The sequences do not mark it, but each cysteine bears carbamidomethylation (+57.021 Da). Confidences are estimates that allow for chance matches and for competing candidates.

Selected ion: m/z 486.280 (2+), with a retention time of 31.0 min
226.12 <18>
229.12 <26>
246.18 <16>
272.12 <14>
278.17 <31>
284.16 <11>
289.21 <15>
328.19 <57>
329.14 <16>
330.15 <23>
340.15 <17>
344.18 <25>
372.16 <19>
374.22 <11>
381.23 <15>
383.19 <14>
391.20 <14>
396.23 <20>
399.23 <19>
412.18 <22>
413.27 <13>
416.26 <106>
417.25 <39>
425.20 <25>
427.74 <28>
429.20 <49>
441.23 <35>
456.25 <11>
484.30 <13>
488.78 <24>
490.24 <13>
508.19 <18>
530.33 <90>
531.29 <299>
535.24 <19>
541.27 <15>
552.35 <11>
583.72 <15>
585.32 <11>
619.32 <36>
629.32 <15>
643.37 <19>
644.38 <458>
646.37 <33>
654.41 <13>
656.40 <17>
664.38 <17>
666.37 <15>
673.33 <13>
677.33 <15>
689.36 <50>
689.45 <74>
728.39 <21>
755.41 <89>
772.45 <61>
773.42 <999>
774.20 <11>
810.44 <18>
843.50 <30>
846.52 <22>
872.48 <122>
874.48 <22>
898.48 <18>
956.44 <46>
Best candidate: VVEIDALGR
Match probability: 0.99
Other contenders: none close
Modifications: none
Calculated mass: 970.5447 Da
Bonds covered: 5 of 8
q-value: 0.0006
Peak identities:
- 773.42: y7
- 644.38: y6
- 531.29: y5
- 872.48: y8
- 416.26: y4
- 755.41: y7-H2O
- 328.19: b3
- 429.20: internal EIDA
- 427.74: y8-H2O++
- 229.12: internal VE

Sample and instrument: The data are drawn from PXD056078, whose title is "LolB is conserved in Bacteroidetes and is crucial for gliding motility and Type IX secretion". Species sampled: Flavobacterium johnsoniae. Protein digestion was performed with trypsin. The instrument used was timsTOF Pro.